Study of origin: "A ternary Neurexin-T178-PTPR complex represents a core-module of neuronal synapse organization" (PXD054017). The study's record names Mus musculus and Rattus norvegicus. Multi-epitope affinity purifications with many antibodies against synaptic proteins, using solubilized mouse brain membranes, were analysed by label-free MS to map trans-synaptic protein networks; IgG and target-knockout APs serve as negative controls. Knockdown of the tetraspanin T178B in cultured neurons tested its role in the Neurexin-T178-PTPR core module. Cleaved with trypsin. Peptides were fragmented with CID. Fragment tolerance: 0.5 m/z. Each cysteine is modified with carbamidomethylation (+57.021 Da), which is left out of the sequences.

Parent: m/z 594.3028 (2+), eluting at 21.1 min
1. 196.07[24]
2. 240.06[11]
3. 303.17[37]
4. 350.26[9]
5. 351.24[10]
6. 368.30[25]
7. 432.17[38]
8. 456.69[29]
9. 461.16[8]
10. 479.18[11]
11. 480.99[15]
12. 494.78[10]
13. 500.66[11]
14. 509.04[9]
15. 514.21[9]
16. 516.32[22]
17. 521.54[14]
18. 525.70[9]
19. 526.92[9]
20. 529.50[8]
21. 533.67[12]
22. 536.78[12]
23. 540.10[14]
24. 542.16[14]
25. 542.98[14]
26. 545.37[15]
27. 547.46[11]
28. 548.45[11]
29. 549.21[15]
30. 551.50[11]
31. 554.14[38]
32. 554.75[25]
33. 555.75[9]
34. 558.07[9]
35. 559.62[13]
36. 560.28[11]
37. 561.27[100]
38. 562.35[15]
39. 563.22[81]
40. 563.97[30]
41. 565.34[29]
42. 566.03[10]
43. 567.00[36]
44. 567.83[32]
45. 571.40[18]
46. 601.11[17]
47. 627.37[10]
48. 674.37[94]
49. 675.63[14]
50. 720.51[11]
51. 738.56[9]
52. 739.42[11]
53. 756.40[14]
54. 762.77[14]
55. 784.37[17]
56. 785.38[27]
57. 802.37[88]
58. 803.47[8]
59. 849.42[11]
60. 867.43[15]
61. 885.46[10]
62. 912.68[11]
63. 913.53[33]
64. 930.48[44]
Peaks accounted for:
| m/z | ion |
|---|---|
| 303.17 | y2 |
| 432.17 | y3 |
| 561.27 | y4 |
| 674.37 | y5 |
| 802.37 | y6 |
| 930.48 | y7 |
| 514.21 | b4 |
| 627.37 | b5 |
| 756.40 | b6 |
| 885.46 | b7 |
| 784.37 | y6-H2O |
| 785.38 | y6-NH3 |
| 240.06 | b2-H2O |
| 867.43 | b7-H2O |
| 562.35 | y4 iso1 |
| 803.47 | y6 iso1 |
Rank 1: (+27.99)-TKQQIEEQR [0.75]; TK(+27.99)QQIEEQR [0.10]; T(+27.99)KQQIEEQR [0.05]
Same sequence; the site is what is uncertain.
Observed mass: 1186.591 Da